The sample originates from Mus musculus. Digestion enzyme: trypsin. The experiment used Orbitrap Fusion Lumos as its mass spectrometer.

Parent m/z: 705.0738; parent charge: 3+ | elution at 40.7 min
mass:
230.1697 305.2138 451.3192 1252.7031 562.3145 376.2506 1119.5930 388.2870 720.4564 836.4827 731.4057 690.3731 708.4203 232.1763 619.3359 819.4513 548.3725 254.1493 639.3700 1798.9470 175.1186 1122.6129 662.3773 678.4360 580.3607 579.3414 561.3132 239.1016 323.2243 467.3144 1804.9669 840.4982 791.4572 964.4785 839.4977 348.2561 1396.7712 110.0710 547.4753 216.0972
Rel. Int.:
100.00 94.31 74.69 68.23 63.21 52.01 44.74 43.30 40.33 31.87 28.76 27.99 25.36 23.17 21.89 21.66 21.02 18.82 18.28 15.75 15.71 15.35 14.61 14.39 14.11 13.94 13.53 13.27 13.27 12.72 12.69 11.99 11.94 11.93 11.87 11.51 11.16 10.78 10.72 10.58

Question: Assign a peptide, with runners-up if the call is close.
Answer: {"(tmtpro)-AADK(tmtpro)PADQGAEK(tmtpro)": "secure, 99%"}

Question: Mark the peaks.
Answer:
451.3192 → y1
580.3607 → y2
708.4203 → y4
836.4827 → y5
1119.5930 → y8
376.2506 → b1
562.3145 → b3
639.3700 → b7^2
819.4513 → y5-NH3
348.2561 → a1
305.2138 → tag ion

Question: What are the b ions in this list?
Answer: b1, b3 and b7.